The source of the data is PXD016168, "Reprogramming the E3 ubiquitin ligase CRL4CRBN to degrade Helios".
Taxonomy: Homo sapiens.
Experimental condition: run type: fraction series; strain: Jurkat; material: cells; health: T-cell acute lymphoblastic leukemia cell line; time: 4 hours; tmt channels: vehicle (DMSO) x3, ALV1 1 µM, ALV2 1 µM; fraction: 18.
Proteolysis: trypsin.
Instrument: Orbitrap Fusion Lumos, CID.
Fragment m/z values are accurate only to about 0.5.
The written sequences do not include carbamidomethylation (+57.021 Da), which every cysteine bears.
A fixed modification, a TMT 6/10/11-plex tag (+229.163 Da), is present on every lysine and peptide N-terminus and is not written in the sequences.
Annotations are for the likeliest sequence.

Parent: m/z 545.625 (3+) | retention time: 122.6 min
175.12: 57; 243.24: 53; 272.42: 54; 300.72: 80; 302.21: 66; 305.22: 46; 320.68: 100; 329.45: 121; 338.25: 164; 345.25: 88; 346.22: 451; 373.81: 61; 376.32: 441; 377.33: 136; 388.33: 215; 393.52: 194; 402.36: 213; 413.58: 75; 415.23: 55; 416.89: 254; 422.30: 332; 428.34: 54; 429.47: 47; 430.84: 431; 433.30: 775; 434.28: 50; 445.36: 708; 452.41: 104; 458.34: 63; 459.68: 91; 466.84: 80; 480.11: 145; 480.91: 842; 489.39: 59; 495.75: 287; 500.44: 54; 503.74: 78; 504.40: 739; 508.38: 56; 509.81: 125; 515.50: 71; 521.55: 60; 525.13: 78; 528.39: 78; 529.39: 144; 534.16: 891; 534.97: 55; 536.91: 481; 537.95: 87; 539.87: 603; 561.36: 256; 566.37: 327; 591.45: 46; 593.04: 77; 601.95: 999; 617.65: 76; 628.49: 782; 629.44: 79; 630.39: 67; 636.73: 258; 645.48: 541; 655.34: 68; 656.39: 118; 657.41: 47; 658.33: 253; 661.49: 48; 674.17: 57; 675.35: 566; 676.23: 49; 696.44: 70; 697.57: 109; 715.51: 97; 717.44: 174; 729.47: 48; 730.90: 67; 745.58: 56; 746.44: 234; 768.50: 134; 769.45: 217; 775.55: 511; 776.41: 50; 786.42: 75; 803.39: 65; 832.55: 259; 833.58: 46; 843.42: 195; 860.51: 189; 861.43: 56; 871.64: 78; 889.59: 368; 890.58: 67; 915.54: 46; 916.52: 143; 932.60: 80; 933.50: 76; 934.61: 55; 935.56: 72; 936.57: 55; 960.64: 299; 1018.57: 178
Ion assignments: y1 (175.12) | y6^2 (338.25) | y3 (346.22) | y7^2 (373.81) | y8^2 (402.36) | y9^2 (430.84) | y4 (433.30) | y4 M+1 (434.28) | b6^2 (445.36) | b7^2 (480.91) | y10^2 (504.40) | b2 (529.39) | parent-18^3 (539.87) | y5 (561.36) | b9^2 (601.95) | b3 (628.49) | b3 M+1 (629.44) | b10^2 (645.48) | y6-17 (658.33) | y6 (675.35) | y6 M+1 (676.23) | y7 (746.44) | b4 (775.55) | b4 M+1 (776.41) | y8 (803.39) | b5 (832.55) | b5 M+1 (833.58) | y9-17 (843.42) | y9 (860.51) | y9 M+1 (861.43) | b6 (889.59) | b6 M+1 (890.58) | b7 (960.64)
Shortlist:
1. IWVFGGANQSGNR - 99%
Elemental formula: C70[13C]4H112N21[15N]O20; Bond coverage: 10 of 12; Taxon: Homo sapiens; Residues the ladder does not order: I1-W2, G11-N12